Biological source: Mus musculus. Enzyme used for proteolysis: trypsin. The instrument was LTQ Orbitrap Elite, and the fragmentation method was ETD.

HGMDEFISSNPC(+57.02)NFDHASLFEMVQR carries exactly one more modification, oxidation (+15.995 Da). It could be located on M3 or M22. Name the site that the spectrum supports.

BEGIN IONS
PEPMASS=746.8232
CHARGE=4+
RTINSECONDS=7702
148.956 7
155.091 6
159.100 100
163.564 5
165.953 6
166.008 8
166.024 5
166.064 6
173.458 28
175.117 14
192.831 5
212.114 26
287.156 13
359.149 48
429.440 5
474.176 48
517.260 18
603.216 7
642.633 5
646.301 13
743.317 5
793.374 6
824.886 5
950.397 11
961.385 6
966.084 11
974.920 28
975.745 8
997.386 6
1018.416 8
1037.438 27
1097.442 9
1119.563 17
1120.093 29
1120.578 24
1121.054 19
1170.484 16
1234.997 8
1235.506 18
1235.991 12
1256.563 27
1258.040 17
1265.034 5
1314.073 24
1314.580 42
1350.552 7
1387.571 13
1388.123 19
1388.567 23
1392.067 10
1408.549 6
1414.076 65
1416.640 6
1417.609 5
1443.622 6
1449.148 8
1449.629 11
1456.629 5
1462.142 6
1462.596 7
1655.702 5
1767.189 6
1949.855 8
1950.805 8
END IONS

It is on M3, making the peptide HGM(+15.99)DEFISSNPC(+57.02)NFDHASLFEMVQR. c3 at 359.149, c4 at 474.176 and z16++ at 974.920: consistent with M3, not with M22.

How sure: 99%
Explained peaks:
155.091: c1
159.100: z1
175.117: y1
212.114: c2
287.156: z2
359.149: c3
474.176: c4
517.260: z4
603.216: c5
646.301: z5
793.374: z6
950.397: c8
961.385: c16++
974.920: z16++
1037.438: c9
1170.484: c20++
1234.997: c21++
1235.506: c21++ iso1
1256.563: z21++
1314.073: z22++
1314.580: z22++ iso1
1387.571: z23++
1408.549: c12
1414.076: c24++
1949.855: z16+H